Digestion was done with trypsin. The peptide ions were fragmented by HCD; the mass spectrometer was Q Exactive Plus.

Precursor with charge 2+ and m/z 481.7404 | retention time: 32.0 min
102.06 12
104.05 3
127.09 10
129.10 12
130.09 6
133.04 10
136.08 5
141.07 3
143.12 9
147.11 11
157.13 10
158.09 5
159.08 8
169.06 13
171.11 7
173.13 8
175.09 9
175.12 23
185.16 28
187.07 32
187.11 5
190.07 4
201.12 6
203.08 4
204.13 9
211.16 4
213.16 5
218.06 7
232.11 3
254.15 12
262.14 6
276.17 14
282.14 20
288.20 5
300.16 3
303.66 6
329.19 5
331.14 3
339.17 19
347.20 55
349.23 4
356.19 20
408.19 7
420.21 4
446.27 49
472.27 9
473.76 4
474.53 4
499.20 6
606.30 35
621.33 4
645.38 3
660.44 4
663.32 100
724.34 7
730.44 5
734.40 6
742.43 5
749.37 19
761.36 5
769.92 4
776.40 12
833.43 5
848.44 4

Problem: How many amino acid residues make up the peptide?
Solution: Number of residues: 9.

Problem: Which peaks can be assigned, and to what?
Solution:
175.12	y1 +R
276.17	y2 +T
347.20	y3 +A
446.27	y4 +V
606.30	y5 +C[Carbamidomethyl]
303.66	y5 2+
663.32	y6 +G
776.40	y7 +L
833.43	y8 +G
187.07	b2 +EG
300.16	b3 +L
158.09	y1-NH3
329.19	y3-H2O
169.06	b2-H2O
282.14	b3-H2O
339.17	b4-H2O
499.20	b5-H2O
102.06	a1
159.08	a2
143.12	GL-CO internal
171.11	GL internal
190.07	GC[Carbamidomethyl]-CO internal
218.06	GC[Carbamidomethyl] internal
331.14	LGC[Carbamidomethyl] internal
133.04	imm. C(cam)

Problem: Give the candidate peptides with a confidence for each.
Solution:
1. EGLGC[Carbamidomethyl]VATR - 99%

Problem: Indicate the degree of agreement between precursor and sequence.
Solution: Taking 481.7398 as the calculated m/z, the error equals +1.2 ppm.